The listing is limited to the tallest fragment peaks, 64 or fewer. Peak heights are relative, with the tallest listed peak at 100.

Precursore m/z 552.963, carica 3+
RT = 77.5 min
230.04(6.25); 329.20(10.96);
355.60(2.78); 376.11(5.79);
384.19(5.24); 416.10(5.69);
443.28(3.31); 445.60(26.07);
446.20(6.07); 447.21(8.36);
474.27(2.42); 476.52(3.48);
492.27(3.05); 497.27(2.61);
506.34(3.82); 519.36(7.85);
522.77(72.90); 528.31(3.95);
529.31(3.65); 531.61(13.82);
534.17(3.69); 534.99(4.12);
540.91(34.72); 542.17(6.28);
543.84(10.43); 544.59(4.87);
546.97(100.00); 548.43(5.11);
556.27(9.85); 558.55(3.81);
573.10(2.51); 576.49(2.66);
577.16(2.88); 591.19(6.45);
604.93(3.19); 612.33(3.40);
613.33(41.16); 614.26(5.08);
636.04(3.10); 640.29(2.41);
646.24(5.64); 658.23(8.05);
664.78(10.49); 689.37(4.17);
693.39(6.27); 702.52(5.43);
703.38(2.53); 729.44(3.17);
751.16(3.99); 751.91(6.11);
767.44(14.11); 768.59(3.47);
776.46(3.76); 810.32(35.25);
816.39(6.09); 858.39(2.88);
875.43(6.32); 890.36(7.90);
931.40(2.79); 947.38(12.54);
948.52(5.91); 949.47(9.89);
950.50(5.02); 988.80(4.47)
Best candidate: [TMT6plex]-GVGLGPGPM[Oxidation]GLM[Oxidation]GPR (secure, 99%)
Mods: a TMT 6/10/11-plex tag on the N-terminus, oxidation on M9 and oxidation on M12
Molecular formula: C68[13C]4H122N19[15N]O20S2
Calculated monoisotopic mass: 1655.8690 Da
Intensity explained: 53%
Cleavages seen: 7 of 14
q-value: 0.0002
Species: Homo sapiens
Residues whose order the peaks leave open: G1-G3, P8-M9, G10-M12, G13-R15
Marked peaks: {"329.20": "y3", "384.19": "b7++", "443.28": "b3", "445.60": "y8++", "474.27": "y9++", "522.77": "y10++", "546.97": "prec-H2O+++", "556.27": "b4", "613.33": "b5", "614.26": "b5 13C", "646.24": "y6", "664.78": "b12++", "767.44": "b7", "768.59": "b7 13C", "890.36": "y8", "947.38": "y9", "948.52": "y9 13C"}

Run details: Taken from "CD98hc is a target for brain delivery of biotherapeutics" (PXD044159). The sample was prepared from Homo sapiens. For digestion, trypsin was used. Measured on Orbitrap Fusion (CID). MS2 resolution: low (0.5 m/z tolerance).